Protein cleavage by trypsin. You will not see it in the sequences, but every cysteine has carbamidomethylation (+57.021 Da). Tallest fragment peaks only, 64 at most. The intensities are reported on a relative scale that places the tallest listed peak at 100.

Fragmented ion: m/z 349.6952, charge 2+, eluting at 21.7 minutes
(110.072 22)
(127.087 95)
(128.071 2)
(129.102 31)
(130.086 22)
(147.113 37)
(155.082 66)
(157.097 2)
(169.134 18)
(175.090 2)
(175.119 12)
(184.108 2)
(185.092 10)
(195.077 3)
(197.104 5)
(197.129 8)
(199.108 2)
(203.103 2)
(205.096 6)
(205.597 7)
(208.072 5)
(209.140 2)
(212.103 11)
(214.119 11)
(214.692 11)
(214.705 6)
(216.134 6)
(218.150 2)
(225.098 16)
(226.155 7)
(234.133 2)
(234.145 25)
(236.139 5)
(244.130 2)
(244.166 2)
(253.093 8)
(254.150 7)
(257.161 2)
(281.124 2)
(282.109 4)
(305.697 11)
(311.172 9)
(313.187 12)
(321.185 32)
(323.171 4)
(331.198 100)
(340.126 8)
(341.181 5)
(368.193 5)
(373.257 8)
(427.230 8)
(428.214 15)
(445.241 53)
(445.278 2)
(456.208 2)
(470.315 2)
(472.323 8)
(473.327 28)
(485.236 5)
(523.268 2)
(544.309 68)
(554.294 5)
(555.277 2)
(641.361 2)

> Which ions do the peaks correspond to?
147.11 is y1, 234.15 is y2, 331.20 is y3, 445.24 is y4, 544.31 is y5, 641.36 is y6, 321.19 is y6++, 155.08 is b2, 254.15 is b3, 368.19 is b4, 129.10 is y1-H2O, 130.09 is y1-NH3, 216.13 is y2-H2O, 313.19 is y3-H2O, 427.23 is y4-H2O, 428.21 is y4-NH3, 214.12 is y4-H2O++, 236.14 is b3-H2O, 127.09 is a2, 226.16 is a3, 341.18 is p-NH3++, 157.10 is internal PS-CO, 169.13 is internal PV-CO, 184.11 is internal NP-CO, 185.09 is internal PS, 197.13 is internal PV, 212.10 is internal NP, 311.17 is internal PVN

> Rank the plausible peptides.
GPVNPSK
Reliability: 0.99

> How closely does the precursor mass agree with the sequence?
Computed m/z 349.6952, giving -0.1 ppm error.

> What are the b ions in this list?
b2, b3 and b4.

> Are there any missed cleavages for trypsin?
It has none.

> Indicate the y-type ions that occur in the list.
y1, y2, y3, y4, y5 and y6.